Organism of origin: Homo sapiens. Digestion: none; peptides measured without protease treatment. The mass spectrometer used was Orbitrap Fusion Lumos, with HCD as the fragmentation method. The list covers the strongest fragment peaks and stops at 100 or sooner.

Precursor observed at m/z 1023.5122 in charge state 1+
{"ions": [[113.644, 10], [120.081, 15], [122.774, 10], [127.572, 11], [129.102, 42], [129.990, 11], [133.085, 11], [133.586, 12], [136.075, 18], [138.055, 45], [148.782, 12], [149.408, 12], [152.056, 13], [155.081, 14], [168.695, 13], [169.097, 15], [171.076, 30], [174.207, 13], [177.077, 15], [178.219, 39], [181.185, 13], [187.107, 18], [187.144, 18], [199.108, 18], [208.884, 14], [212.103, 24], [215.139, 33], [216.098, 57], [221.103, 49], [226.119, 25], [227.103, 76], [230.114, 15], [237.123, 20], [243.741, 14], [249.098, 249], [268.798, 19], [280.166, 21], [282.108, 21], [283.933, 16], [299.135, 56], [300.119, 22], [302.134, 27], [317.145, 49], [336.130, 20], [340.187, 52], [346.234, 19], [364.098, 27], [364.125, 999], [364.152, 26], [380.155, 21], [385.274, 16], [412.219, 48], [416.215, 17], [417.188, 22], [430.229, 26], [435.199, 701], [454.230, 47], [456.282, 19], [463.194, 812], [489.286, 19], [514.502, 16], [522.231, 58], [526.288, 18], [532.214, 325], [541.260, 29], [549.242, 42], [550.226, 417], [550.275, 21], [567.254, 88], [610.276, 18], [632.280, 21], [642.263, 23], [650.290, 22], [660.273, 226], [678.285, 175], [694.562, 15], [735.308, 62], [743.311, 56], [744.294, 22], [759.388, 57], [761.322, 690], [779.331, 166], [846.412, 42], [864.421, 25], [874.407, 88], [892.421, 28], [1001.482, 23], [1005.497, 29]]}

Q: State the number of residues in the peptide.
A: 9 amino acid residues.

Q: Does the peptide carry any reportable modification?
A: Yes - cyclisation to pyroglutamate on the N-terminus.

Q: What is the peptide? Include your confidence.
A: [Gln->pyro-Glu]-QHDVSQTLL
Confidence in the match: very high

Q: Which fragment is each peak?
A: {"b3+": 364.13, "b4+": 463.19, "a4+": 435.20, "b7-H2O+": 761.32, "b5+": 550.23, "b5-H2O+": 532.21, "b2+": 249.10, "b6-H2O+": 660.27, "b6+": 678.29, "b7+": 779.33, "b8-H2O+": 874.41, "a5+": 522.23, "int(SQ)": 216.10, "int(SQT-H2O)": 299.14, "int(SQT)": 317.15, "a2+": 221.10, "int(TL)": 215.14, "parent-H2O+": 1005.50, "b8+": 892.42, "int(DVS)": 302.13, "int(SQTL)": 430.23, "a8+": 864.42, "int(QT-H2O)": 212.10, "a6+": 650.29, "a3+": 336.13, "y4-H2O+": 456.28, "y3+": 346.23, "int(TL-CO)": 187.14, "int(VS)": 187.11, "int(VSQT)": 416.22, "int(QT)": 230.11, "int(VS-H2O)": 169.10}

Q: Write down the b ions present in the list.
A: b2, b3, b4, b5, b6, b7 and b8.